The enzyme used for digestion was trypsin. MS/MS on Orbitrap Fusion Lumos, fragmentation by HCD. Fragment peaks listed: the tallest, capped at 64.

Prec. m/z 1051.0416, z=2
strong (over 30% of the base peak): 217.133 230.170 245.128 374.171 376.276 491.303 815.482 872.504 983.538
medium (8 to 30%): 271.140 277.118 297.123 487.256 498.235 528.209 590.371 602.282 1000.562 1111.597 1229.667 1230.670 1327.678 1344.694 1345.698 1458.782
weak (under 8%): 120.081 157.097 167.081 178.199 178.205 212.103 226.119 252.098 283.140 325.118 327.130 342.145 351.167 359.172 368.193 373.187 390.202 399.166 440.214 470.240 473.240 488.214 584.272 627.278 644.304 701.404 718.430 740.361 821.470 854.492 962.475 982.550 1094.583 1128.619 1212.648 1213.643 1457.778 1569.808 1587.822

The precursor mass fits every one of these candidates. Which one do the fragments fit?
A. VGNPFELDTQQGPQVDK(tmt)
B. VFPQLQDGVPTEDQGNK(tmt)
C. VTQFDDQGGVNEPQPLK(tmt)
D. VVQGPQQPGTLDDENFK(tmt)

A fits best.

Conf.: 99%
Assigned peaks:
- y1, 376.276
- y6, 872.504
- y5, 815.482
- internal PFE, 374.171
- y2, 491.303
- internal PF-CO, 217.133
- tag ion, 230.170
- internal PF, 245.128
- y7-NH3, 983.538
- y3, 590.371
- y10 isotope, 1345.698
- y7, 1000.562
- internal PFELD, 602.282
- y9 isotope, 1230.670
- y10, 1344.694
- b3, 271.140
- y8-NH3, 1111.597
- y9, 1229.667
- internal PFEL, 487.256
- b5-NH3, 498.235
- internal FE, 277.118
- y10-NH3, 1327.678
- b6-NH3, 627.278
- y7-H2O, 982.550
- imm F, 120.081
- y11, 1457.778
- b6, 644.304
- y8, 1128.619
- b4-NH3, 351.167
- y4-NH3, 701.404
- y4, 718.430
- internal PQ, 226.119
- internal QGP, 283.140
- y6-H2O, 854.492
- b7-NH3, 740.361
- internal NPFE, 488.214
- internal PQVD, 440.214
- internal NPF, 359.172
- internal NP, 212.103
- y9-NH3 isotope, 1213.643
- b4, 368.193
- y12-NH3, 1569.808
- internal FEL, 390.202
- b2, 157.097
- y9-NH3, 1212.648